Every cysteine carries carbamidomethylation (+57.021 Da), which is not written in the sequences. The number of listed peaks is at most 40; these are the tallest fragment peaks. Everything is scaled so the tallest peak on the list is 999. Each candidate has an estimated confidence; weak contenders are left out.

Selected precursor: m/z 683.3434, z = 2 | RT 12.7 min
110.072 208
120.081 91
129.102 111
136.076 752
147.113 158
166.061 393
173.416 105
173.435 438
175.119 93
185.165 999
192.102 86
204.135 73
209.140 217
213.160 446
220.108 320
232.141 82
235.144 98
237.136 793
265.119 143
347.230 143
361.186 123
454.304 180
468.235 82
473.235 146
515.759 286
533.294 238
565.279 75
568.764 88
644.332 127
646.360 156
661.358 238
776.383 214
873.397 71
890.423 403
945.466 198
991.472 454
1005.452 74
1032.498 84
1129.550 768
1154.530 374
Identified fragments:
* 175.119 = y1 +R
* 232.141 = y2 +G
* 646.360 = y6
* 945.466 = y9 +PSD
* 473.235 = y9(2+)
* 1032.498 = y10 +S
* 1129.550 = y11 +P
* 565.279 = y11(2+)
* 237.136 = b2 +VH
* 209.140 = a2
* 110.072 = imm H
Top hit: VHPSPSDLTEAGR, 0.99
Modified residues: none; Elemental formula: C57H92N18O21; Theoretical neutral mass: 1364.6684 Da; Error: +2.8 ppm; Backbone bonds with an ion: 6 of 12; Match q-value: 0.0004; Precursor neutral mass: 1364.672 Da; Residues whose order the peaks leave open: V1-H2, P5-D7, L8-A11

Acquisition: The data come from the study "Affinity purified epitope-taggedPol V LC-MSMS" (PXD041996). This sample is of Arabidopsis thaliana origin. Experimental condition: strain: T87 cell line; material: cultured cells; genotype: stably expressing 3xFLAG-10xHis-NRPE1 and GFP; extract: anti-FLAG affinity purified Pol V complex; medium: JPL3 medium. The proteins underwent trypsin digestion. Mass spectrometer Q Exactive, fragmentation HCD.